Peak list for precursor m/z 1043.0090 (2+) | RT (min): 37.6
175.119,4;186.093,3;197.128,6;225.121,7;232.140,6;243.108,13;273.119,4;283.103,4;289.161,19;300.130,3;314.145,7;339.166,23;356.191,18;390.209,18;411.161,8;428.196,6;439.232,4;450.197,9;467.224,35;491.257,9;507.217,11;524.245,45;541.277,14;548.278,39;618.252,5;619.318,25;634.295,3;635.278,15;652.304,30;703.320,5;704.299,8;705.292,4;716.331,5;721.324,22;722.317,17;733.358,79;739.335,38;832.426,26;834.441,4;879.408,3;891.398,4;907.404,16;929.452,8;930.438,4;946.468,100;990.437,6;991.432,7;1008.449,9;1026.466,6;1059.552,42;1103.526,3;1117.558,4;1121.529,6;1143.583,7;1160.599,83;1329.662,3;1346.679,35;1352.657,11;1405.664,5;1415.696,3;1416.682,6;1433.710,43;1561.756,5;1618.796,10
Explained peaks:
175.119: y_1 +R
232.140: y_2 +G
289.161: y_3 +G
390.209: y_4 +T
491.257: y_5 +T
548.278: y_6 +G
619.318: y_7 +A
733.358: y_8 +N
832.426: y_9 +V
946.468: y_10 +N
1059.552: y_11 +I
1160.599: y_12 +T
1346.679: y_13 +W
1433.710: y_14 +S
1561.756: y_15 +Q
1618.796: y_16 +G
225.121: b_2 +(-17.03)-QL
339.166: b_3 +N
467.224: b_4 +Q
524.245: b_5 +G
652.304: b_6 +Q
739.335: b_7 +S
1026.466: b_9 +WT
1352.657: b_12 +INV
716.331: y_8-NH3
1143.583: y_12-NH3
1329.662: y_13-NH3
1415.696: y_14-H2O
1416.682: y_14-NH3
450.197: b_4-NH3
507.217: b_5-NH3
634.295: b_6-H2O
635.278: b_6-NH3
721.324: b_7-H2O
907.404: b_8-H2O
1008.449: b_9-H2O
1121.529: b_10-H2O
197.128: a_2
439.232: a_4
243.108: int. NQ
273.119: int. GQS
300.130: int. NQG
314.145: int. QGQ
356.191: int. LNQ
Top hit: (-17.03)-QLNQGQSWTINVNAGTTGGR, probability 99%
PTMs: cyclisation to pyroglutamate on the N-terminus
Elemental formula: C87H137N29O31
Calculated monoisotopic mass: 2084.0035 Da
Mass error: -0.0 ppm
Matched intensity: 88%
Cleavages seen: 18 of 19
From protein: (wild Malaysian banana) hypothetical protein (GSMUA_179380.1, A0A804JN51)
Location: 50-69
Observed mass: 2084.003 Da
Stretches of unproven order: Q1-L2

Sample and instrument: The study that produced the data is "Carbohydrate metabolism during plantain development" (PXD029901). Organism(s): Musa AAB Group. Recorded for this sample: material: fruit pulp; extract: phenol extraction, ammonium acetate precipitation, tryptic digest. Proteins were cut into peptides with trypsin. Acquisition was done on Q Exactive.